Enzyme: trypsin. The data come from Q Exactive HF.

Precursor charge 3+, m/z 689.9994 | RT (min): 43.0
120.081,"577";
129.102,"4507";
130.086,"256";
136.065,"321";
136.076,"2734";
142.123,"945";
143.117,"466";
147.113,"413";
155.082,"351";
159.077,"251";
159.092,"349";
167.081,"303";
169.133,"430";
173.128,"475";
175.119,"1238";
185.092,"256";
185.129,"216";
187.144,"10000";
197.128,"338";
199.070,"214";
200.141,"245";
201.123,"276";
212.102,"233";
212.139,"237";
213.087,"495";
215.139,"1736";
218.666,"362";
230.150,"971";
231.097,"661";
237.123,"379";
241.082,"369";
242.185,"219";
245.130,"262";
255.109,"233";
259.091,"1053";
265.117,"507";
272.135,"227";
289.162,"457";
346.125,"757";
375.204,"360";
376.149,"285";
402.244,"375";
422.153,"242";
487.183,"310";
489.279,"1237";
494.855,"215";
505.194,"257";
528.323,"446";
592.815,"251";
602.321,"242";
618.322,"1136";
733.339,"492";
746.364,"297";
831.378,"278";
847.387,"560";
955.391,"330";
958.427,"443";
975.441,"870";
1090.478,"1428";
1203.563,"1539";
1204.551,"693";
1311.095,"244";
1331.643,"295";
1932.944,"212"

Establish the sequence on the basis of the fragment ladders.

The precursor's neutral mass is 2066.976 Da, given m/z 689.9994 and charge 3+.

Reading the y ions from the C-terminus, with water plus a proton (19.018) as the start:
y1 175.119: +156.101 = R
y2 289.162: +114.043 = N
y3 402.244: +113.082 = L/I
y4 489.279: +87.035 = S
y5 618.322: +129.043 = E
y6 733.339: +115.017 = D
y7 847.387: +114.048 = N
y8 975.441: +128.054 = Q
y9 1090.478: +115.037 = D
y10 1203.563: +113.085 = L/I
y11 1331.643: +128.080 = K
The last y ion falls 736.34 short of MH+, which corresponds to residues not identified by this step

Together the steps give <736.34>KLDQNDESLNR, with each open stretch written as its mass. L = Leu or Ile.

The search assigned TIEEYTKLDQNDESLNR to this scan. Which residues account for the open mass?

TIEEYT weighs 736.328, for the gap of 736.34.
The whole peptide comes to 2066.976 Da, against 2066.976 measured.

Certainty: confident, 99%
Fragment matches:
  136.076 Imm-Y
  173.128 internal SL-CO
  175.119 y1
  187.144 a2
  197.128 b2-H2O
  201.123 internal SL
  212.139 internal TK-H2O
  215.139 b2
  230.150 internal TK
  231.097 internal EE-CO
  237.123 internal YT-CO
  241.082 internal EE-H2O
  242.185 internal KL
  259.091 internal EE
  265.117 internal YT
  272.135 y2-NH3
  289.162 y2
  402.244 y3
  422.153 internal EEY
  489.279 y4
  618.322 y5
  733.339 y6
  847.387 y7
  958.427 y8-NH3
  975.441 y8
  1090.478 y9
  1203.563 y10
  1204.551 b10-NH3
  1331.643 y11